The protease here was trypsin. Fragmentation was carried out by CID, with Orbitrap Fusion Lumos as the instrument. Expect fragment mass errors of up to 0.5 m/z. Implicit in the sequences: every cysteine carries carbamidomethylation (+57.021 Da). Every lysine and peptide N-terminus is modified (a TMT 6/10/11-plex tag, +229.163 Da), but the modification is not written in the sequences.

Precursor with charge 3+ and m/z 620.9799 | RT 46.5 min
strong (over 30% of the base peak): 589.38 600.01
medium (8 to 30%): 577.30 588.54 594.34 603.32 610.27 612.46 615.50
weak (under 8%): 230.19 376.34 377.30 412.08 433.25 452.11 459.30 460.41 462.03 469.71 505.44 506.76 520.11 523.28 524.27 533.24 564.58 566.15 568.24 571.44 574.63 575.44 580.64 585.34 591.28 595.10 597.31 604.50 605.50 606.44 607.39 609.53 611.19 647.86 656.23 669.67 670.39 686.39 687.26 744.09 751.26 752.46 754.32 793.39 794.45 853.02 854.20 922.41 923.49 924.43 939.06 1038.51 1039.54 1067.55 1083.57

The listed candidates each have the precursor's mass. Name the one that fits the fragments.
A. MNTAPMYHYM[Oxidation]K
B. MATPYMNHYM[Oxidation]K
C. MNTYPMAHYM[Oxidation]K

B, sequence MATPYMNHYM[Oxidation]K. Ion types: b and y; matched: 10 for A, 12 for B and 8 for C.

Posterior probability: 99%
Marked peaks: {"y_1": 376.34, "y_1 iso1": 377.30, "y_2": 523.28, "y_2 iso1": 524.27, "b_3": 533.24, "b_8(2+)": 588.54, "b_4-H2O": 612.46, "y_3": 686.39, "b_5": 793.39, "b_6": 924.43, "b_7": 1038.51}